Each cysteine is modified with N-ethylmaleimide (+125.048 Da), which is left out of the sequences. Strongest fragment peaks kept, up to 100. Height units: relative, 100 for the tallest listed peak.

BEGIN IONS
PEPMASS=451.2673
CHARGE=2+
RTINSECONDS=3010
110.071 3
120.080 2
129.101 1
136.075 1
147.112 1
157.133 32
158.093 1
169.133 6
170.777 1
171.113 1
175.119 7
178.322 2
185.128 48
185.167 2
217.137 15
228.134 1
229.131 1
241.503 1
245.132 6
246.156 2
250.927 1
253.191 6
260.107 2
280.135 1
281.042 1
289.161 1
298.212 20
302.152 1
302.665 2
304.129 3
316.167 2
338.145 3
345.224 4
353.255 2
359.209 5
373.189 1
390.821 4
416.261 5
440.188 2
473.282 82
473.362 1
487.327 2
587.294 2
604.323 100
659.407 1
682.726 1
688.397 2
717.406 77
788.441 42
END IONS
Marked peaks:
175.119: y1
246.156: y2
345.224: y3
416.261: y4
473.282: y5
604.323: y6
302.665: y6 2+
717.406: y7
359.209: y7 2+
788.441: y8
185.128: b2
298.212: b3
158.093: y1-NH3
229.131: y2-NH3
587.294: y6-NH3
157.133: a2
171.113: internal AV
217.137: internal IM-CO
228.134: internal GAV
245.132: internal IM
260.107: internal MGA
302.152: internal IMG
316.167: internal AIM
373.189: internal AIMG
Best match: IAIMGAVAR - high, 99%
Chemical formula: C39H72N12O10S | Calculated mass: 900.5215 Da | Bonds covered: 8 of 8 | Precursor neutral mass: 900.520 Da | Residues the ladder does not order: none

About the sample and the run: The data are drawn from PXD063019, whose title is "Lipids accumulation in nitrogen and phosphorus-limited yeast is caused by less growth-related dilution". Species in the dataset: Yarrowia lipolytica and Rhodotorula toruloides. Protein digestion was performed with trypsin. These are HCD spectra.